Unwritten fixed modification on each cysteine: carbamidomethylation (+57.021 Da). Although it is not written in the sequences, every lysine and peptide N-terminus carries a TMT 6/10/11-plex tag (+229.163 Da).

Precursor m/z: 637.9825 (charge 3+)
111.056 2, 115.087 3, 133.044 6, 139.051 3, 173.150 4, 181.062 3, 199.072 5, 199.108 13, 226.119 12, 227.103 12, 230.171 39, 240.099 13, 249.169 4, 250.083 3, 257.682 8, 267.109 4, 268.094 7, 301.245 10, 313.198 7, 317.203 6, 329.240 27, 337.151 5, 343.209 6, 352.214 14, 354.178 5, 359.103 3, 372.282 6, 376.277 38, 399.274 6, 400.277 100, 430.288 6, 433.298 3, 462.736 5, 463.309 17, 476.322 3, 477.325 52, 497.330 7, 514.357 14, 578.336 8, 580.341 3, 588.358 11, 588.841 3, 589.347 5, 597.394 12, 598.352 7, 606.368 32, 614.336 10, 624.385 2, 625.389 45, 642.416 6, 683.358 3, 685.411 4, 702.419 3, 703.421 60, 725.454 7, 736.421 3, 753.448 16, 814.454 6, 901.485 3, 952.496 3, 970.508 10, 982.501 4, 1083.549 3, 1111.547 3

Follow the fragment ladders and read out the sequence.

The neutral mass of the precursor (m/z 637.9825, 3+) is 1910.926 Da.

y ladder, starting at 19.018 for water plus a proton, read from the C-terminus:
y1 376.277: +357.259 = K(+229.16)
y2 477.325: +101.048 = T
y3 606.368: +129.043 = E
y4 703.421: +97.053 = P
Whole peptide (MH+) minus the last y ion: 1208.51 = an unassigned stretch

Start at 1.007 (a proton) and follow the b series from the N-terminus:
b1 329.240: +328.233 = V with the terminal +229.16
b2 400.277: +71.037 = A
b3 497.330: +97.053 = P
b4 625.389: +128.059 = Q
b5 753.448: +128.059 = Q

The complement of y 703.421 lies 456.07 from b 753.448: an unassigned stretch

So far the sequence reads VAPQQ<456.07>PETK, with masses in place of the unread parts.

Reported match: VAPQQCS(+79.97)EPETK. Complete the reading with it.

456.07 Da is C(+57.02)S(+79.97)E, whose residues add up to 456.072.
Its calculated mass is 1910.921 Da, and the precursor gives 1910.926.

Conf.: 99%
Matched peaks:
| m/z | ion |
|---|---|
| 400.277 | b2 |
| 703.421 | y4 |
| 477.325 | y2 |
| 625.389 | b4 |
| 230.171 | whole tag |
| 376.277 | y1 |
| 606.368 | y3 |
| 329.240 | b1 |
| 753.448 | b5 |
| 352.214 | y4++ |
| 199.108 | internal EP-CO |
| 226.119 | internal PQ |
| 597.394 | a4 |
| 227.103 | internal EP |
| 588.358 | y3-H2O |
| 301.245 | a1 |
| 725.454 | a5 |
| 497.330 | b3 |
| 372.282 | a2 |
| 343.209 | y4-H2O++ |
| 814.454 | y5-H2O |
| 133.044 | immonium C(cam) |
| 354.178 | internal PQQ |
| 589.347 | y3-NH3 |
| 982.501 | b7-H3PO4 |
| 685.411 | y4-H2O |
| 901.485 | y6-H3PO4 |
| 1111.547 | b8-H3PO4 |
| 736.421 | b5-NH3 |